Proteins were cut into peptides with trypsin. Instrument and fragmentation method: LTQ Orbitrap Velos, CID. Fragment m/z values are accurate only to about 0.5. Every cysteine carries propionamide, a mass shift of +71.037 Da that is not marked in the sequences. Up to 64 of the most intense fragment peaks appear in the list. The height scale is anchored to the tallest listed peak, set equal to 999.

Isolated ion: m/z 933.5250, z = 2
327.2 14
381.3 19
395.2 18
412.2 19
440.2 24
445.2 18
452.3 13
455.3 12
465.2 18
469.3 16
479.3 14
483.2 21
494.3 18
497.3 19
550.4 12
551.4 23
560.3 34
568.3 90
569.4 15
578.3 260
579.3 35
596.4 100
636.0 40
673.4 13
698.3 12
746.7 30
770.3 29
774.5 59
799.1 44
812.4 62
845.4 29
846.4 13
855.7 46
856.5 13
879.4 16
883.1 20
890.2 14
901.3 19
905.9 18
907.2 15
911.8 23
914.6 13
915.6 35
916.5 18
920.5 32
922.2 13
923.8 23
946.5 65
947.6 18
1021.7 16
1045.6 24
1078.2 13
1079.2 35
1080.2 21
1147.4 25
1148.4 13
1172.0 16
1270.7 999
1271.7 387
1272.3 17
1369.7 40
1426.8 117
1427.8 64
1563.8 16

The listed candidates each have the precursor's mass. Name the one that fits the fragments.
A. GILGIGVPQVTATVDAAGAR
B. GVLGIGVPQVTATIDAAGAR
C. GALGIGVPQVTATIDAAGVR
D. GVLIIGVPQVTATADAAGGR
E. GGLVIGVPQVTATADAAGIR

GVLGIGVPQVTATIDAAGAR (B).

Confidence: very strong
Peak identities:
mz,ion
440.2,b5
445.2,y5
560.3,y6
568.3,a7
578.3,b7-H2O
596.4,b7
636.0,y13^2+
673.4,y7
774.5,y8
799.1,y17^2+
845.4,y9
846.4,y9 M+1
855.7,y18^2+
920.5,b10
946.5,y10
947.6,y10 M+1
1045.6,y11
1270.7,y13
1271.7,y13 M+1
1369.7,y14
1426.8,y15
1427.8,y15 M+1